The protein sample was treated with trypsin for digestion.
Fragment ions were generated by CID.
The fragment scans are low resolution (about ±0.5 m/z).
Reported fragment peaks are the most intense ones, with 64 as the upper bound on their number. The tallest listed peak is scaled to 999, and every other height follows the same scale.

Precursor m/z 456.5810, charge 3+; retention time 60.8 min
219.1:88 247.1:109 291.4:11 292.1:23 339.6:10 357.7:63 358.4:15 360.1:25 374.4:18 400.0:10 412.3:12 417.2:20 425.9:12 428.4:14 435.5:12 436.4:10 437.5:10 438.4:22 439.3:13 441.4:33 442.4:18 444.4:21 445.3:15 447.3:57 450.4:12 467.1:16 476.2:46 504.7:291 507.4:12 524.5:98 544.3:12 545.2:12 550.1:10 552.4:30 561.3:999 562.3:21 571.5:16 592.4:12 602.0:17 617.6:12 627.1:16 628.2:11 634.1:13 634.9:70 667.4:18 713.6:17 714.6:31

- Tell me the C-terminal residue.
  It is arginine (R).

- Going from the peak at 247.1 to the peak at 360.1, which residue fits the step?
  Peak-to-peak difference 113.0; matches leucine or isoleucine (L/I), residue mass 113.1.

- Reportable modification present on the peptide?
  Yes. What should be reported: a heavy SILAC label on K10 and a heavy SILAC label on R12.

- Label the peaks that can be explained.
  476.2 (y8++), 504.7 (y9++), 561.3 (y10++), 634.9 (y11++), 247.1 (b2+), 360.1 (b3+), 417.2 (b4+), 552.4 (y10-H2O++), 219.1 (a2+)

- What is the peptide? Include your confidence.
  VFIGGTDIEK[Label:13C(6)15N(2)]DR[Label:13C(6)15N(4)]
Confidence: 99%

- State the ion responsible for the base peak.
  m/z 561.3 is assigned as y10++, that is, the last 10 residues (IGGTDIEKDR), charge 2+.